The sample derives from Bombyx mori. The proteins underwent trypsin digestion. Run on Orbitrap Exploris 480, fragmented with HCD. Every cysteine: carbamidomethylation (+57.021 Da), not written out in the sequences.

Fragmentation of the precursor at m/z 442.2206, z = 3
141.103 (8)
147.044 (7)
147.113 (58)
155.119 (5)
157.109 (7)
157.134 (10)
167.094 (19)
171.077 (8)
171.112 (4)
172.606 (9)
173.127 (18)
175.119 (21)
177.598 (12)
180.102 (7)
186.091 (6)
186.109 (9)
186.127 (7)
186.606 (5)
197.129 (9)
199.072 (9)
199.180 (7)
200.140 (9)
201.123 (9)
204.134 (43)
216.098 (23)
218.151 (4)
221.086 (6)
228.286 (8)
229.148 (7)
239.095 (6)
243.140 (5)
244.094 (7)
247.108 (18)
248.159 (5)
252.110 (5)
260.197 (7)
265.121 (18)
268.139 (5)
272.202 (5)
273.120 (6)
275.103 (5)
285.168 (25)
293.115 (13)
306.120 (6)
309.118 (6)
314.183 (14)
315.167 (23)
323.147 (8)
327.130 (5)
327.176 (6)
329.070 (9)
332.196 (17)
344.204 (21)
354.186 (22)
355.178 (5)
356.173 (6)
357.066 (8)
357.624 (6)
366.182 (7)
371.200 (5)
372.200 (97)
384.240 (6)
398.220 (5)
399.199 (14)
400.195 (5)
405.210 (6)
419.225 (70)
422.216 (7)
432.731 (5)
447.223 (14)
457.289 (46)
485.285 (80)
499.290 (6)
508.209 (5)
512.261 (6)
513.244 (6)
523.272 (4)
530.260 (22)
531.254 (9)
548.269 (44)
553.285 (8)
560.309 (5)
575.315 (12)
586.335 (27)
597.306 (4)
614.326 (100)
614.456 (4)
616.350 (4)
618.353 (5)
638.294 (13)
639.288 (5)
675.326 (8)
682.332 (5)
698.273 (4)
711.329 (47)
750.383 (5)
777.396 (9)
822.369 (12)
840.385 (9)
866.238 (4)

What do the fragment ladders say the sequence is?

Neutral precursor mass: 1323.640 Da, from m/z 442.2206 at charge 3+.

y ions: C-terminus first, starting mass water plus a proton (19.018):
y1 147.113: +128.095 = K
y2 204.134: +57.021 = G
y3 332.196: +128.062 = Q
y4 419.225: +87.029 = S
y5 548.269: +129.044 = E
y6 711.329: +163.060 = Y
y7 840.385: +129.056 = E
Subtract the last y ion from the whole peptide (MH+): 484.26 = residues not identified by this step

b series, N-terminal residue first, counted from a proton (1.007):
b2 285.168: +284.161 = a gap that may be Q + R (this step gives no order)
b3 372.200: +87.032 = S
b4 485.285: +113.085 = L/I
b5 614.326: +129.041 = E
b6 777.396: +163.070 = Y

Result: {284.161}SLEYESQGK, incomplete where a mass is shown. L is written for L/I.

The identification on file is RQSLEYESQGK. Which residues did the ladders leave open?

RQ accounts for the 284.161 gap (calc. 284.160).
Peptide mass: 1323.642 Da (calculated).

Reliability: 0.99
Peak labels: 614.33 -> b5 | 372.20 -> b3 | 485.29 -> b4 | 419.23 -> y4 | 147.11 -> y1 | 711.33 -> y6 | 457.29 -> a4 | 548.27 -> y5 | 204.13 -> y2 | 586.34 -> a5 | 285.17 -> b2 | 216.10 -> int. QS | 315.17 -> y3-NH3 | 354.19 -> b3-H2O | 530.26 -> y5-H2O | 344.20 -> a3 | 173.13 -> int. SL-CO | 265.12 -> int. EY-CO | 332.20 -> y3 | 314.18 -> y3-H2O | 293.12 -> int. EY | 822.37 -> y7-H2O | 177.60 -> b3-H2O^2 | 201.12 -> int. SL | 777.40 -> b6 | 840.39 -> y7 | 273.12 -> int. SQG | 356.17 -> y6^2 | 275.10 -> int. EY-H2O | 355.18 -> b3-NH3 | 268.14 -> b2-NH3 | 186.61 -> b3^2 | 508.21 -> int. YESQ | 597.31 -> b5-NH3